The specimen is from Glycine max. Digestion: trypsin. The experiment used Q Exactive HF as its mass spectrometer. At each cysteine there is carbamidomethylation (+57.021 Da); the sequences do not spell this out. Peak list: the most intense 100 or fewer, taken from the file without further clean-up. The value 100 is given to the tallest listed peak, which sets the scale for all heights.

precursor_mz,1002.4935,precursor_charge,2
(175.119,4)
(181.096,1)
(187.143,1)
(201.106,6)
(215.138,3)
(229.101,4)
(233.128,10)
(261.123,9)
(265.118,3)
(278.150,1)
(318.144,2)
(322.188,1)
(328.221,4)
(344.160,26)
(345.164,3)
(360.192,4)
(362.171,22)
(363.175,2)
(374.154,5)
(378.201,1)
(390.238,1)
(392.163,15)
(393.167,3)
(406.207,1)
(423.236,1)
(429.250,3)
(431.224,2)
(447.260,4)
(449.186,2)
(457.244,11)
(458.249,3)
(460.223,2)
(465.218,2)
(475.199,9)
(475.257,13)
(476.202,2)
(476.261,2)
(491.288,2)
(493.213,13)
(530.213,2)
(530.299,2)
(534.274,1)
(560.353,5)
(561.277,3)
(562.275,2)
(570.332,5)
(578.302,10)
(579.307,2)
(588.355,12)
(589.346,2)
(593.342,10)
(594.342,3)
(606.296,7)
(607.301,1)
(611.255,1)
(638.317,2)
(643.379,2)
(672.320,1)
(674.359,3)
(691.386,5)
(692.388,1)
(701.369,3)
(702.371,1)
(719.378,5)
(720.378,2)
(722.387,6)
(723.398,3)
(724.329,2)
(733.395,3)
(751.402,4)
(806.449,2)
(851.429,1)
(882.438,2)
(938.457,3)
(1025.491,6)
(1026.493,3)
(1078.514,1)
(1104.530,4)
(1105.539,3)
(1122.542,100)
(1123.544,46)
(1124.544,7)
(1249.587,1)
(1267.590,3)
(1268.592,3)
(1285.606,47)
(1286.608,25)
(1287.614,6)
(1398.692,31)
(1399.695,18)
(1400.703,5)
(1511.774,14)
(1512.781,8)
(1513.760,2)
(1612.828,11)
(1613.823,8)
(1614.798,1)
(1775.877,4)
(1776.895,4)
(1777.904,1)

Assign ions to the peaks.
175.119 is y(1), 322.188 is y(2), 423.236 is y(3), 593.342 is y(5), 722.387 is y(6), 851.429 is y(7), 938.457 is y(8), 1025.491 is y(9), 1122.542 is y(10), 1285.606 is y(11), 1398.692 is y(12), 1511.774 is y(13), 1612.828 is y(14), 1775.877 is y(15), 229.101 is b(2), 392.163 is b(3), 493.213 is b(4), 606.296 is b(5), 719.378 is b(6), 882.438 is b(7), 406.207 is y(3)-NH3, 1104.530 is y(10)-H2O, 1267.590 is y(11)-H2O, 374.154 is b(3)-H2O, 475.199 is b(4)-H2O, 701.369 is b(6)-H2O, 201.106 is a(2), 465.218 is a(4), 578.302 is a(5), 691.386 is a(6), 187.143 is int TL-CO, 215.138 is int TL, 233.128 is int PY-CO, 261.123 is int PY, 265.118 is int YT, 328.221 is int TLL, 344.160 is int PYT-H2O, 360.192 is int YTL-H2O, 362.171 is int PYT, 378.201 is int YTL, 390.238 is int LLY, 475.257 is int PYTL, 491.288 is int YTLL, 530.213 is int PSSEE, 751.402 is int PYTLLY, 345.164 is int PYT-H2O M+1, 363.175 is int PYT M+1, 393.167 is b(3) M+1, 476.202 is b(4)-H2O M+1, 476.261 is int PYTL M+1, 579.307 is a(5) M+1, 594.342 is y(5) M+1, 607.301 is b(5) M+1, 692.388 is a(6) M+1, 702.371 is b(6)-H2O M+1, 720.378 is b(6) M+1, 1026.493 is y(9) M+1, 1105.539 is y(10)-H2O M+1, 1123.544 is y(10) M+1, 1124.544 is y(10) M+2, 1268.592 is y(11)-H2O M+1, 1286.608 is y(11) M+1, 1287.614 is y(11) M+2, 1399.695 is y(12) M+1, 1400.703 is y(12) M+2, 1512.781 is y(13) M+1, 1613.823 is y(14) M+1, 1776.895 is y(15) M+1, 1777.904 is y(15) M+2

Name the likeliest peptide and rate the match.
MPYTLLYPSSEEGLTFR
Match confidence: 0.99

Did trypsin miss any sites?
The peptide contains none.